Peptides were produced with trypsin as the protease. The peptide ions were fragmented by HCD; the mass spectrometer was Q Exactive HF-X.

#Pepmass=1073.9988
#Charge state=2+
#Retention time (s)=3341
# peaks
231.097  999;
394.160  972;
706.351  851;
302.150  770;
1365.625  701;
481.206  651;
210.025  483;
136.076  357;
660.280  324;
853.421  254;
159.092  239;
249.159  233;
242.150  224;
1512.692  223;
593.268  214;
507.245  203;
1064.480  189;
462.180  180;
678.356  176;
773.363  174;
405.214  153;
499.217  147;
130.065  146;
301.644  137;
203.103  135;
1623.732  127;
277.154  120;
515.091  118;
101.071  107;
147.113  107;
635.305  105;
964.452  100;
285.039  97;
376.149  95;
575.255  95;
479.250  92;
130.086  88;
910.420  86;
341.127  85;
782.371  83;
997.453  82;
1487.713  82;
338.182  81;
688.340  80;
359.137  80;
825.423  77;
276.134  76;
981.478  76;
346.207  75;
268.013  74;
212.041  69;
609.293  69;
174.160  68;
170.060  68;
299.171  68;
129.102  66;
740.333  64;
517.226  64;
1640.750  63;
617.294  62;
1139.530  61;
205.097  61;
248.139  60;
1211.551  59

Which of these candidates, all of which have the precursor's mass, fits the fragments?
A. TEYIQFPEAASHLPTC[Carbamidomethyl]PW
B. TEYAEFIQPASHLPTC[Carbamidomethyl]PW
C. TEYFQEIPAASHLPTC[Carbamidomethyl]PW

Candidate A. b and y ions matched in the spectrum: 17 for A, 10 for B and 11 for C.

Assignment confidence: 0.99
Peak annotations: 101.071: immonium Q | 136.076: immonium Y | 159.092: immonium W | 203.103: a2 | 205.097: y1 | 231.097: b2 | 242.150: IQ internal | 248.139: QF-CO internal | 249.159: YI-CO internal | 276.134: QF internal | 277.154: YI internal | 302.150: y2 | 338.182: SHL internal | 341.127: PTC[Carbamidomethyl]-H2O internal | 359.137: PTC[Carbamidomethyl] internal | 376.149: b3-H2O | 394.160: b3 | 405.214: YIQ internal | 462.180: y3 | 479.250: a4 | 507.245: b4 | 593.268: PEAASH internal | 617.294: b5-H2O | 635.305: b5 | 660.280: y5 | 773.363: y6 | 782.371: b6 | 910.420: y7 | 997.453: y8 | 1139.530: y10 | 1365.625: y12 | 1487.713: b13 | 1512.692: y13 | 1623.732: y14-NH3 | 1640.750: y14